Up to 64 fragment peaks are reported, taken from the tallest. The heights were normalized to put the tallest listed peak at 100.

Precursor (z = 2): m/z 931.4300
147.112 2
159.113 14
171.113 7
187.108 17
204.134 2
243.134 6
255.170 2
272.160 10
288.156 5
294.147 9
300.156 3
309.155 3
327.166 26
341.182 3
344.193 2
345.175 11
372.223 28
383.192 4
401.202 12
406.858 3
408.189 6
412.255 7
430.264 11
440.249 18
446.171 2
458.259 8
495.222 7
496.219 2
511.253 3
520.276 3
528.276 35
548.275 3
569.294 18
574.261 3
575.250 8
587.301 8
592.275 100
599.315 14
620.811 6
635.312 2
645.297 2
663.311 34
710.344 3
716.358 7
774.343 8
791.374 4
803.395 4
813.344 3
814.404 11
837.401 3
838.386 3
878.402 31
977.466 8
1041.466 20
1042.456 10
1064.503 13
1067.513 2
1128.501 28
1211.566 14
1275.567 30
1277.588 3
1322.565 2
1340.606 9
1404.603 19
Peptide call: SVTGLEFSYSQAPSNM[Oxidation]K [0.99]
Modified residues: oxidation on M16
Error: -5.9 ppm
Intensity explained: 86%
Bonds covered: 15 of 16
Protein: Solute carrier family 15 member 1 (SLC15A1, P46059)
Organism: Homo sapiens
Order taken from the database: S1-V2
Peak annotations:
147.112 2 y1
159.113 14 a2
171.113 7 int GL
187.108 17 b2
204.134 2 none
243.134 6 int LE
255.170 2 none
272.160 10 int TGL
288.156 5 b3
294.147 9 y2
300.156 3 int GLE
309.155 3 none
327.166 26 b4-H2O
341.182 3 none
344.193 2 y3-CH4SO
345.175 11 b4
372.223 28 none
383.192 4 none
401.202 12 int TGLE
406.858 3 none
408.189 6 y3
412.255 7 none
430.264 11 a5
440.249 18 b5-H2O
446.171 2 int PSNM[Oxidation]
458.259 8 b5
495.222 7 y4
496.219 2 none
511.253 3 none
520.276 3 none
528.276 35 y5-CH4SO
548.275 3 none
569.294 18 b6-H2O
574.261 3 y5-H2O
575.250 8 y5-NH3
587.301 8 b6
592.275 100 y5
599.315 14 y6-CH4SO
620.811 6 none
635.312 2 none
645.297 2 y6-H2O
663.311 34 y6
710.344 3 none
716.358 7 b7-H2O
774.343 8 y7-NH3
791.374 4 y7
803.395 4 b8-H2O
813.344 3 none
814.404 11 y8-CH4SO
837.401 3 none
838.386 3 y15^2+
878.402 31 y8
977.466 8 y9-CH4SO
1041.466 20 y9
1042.456 10 none
1064.503 13 y10-CH4SO
1067.513 2 none
1128.501 28 y10
1211.566 14 y11-CH4SO
1275.567 30 y11
1277.588 3 none
1322.565 2 none
1340.606 9 y12-CH4SO
1404.603 19 y12

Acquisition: In terms of species, the sample is from Homo sapiens. The data were collected using HCD fragmentation.